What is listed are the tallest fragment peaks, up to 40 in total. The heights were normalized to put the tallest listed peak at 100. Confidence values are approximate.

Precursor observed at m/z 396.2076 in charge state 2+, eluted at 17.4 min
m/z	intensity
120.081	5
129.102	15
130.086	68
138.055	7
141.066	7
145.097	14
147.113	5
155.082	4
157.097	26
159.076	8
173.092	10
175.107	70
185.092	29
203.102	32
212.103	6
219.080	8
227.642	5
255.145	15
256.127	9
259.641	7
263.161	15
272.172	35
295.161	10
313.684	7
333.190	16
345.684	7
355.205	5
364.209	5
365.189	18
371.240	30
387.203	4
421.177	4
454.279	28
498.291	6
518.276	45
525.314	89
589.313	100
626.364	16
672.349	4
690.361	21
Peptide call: TTAM[Oxidation]VPR
ID confidence: very high, 99%
Molecular formula: C32H58N10O11S; Mass error: -0.1 ppm; Share of listed intensity explained: 77%; Bonds covered: 5 of 6; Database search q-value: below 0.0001; Protein: Angiotensinogen (agt, A0A8C4E112)
Ions assigned: 589.313 y5, 525.314 y5-CH4SO, 175.107 a2, 518.276 y4, 272.172 y2, 203.102 b2, 371.240 y3, 185.092 b2-H2O, 454.279 y4-CH4SO, 690.361 y6, 626.364 y6-CH4SO, 255.145 y2-NH3, 263.161 y5-CH4SO 2+, 145.097 int(TA-CO), 173.092 int(TA), 295.161 y5 2+, 256.127 b3-H2O, 219.080 int(AM[Oxidation]), 259.641 y4 2+, 345.684 y6 2+, 313.684 y6-CH4SO 2+, 227.642 y4-CH4SO 2+, 364.209 precursor-CH4SO 2+, 387.203 precursor-H2O 2+, 672.349 y6-H2O, 421.177 b4, 155.082 int(TA-H2O)

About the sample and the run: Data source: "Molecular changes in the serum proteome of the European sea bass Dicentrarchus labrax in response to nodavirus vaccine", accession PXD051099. Sample organism: Dicentrarchus labrax. Sample conditions: material: blood serum. The peptides come from proteins digested with trypsin. Data acquired on Orbitrap Exploris 480.